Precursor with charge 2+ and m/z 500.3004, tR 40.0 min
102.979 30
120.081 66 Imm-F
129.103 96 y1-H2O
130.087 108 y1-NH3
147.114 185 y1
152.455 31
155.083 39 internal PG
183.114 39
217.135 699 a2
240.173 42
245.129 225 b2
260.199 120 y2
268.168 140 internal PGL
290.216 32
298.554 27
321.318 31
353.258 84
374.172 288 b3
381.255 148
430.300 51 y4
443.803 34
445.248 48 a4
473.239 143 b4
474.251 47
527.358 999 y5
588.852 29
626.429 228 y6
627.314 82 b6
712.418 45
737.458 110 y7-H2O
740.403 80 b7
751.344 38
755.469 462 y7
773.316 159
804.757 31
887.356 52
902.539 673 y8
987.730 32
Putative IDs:
  PFEVPGLIK: 90%
  PFEVPGLLK: 10%
Modifications: none; Error: +6.2 ppm; Share of listed intensity explained: 84%; Measured neutral mass: 998.586 Da

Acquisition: Organism: Desulfofundulus sp. TPOSR. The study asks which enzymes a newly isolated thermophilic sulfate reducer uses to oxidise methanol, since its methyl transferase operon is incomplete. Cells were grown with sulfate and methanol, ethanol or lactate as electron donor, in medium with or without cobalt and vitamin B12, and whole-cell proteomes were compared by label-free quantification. Enzymatic digestion was performed using trypsin. Data were collected with HCD fragmentation on Orbitrap Exploris 480.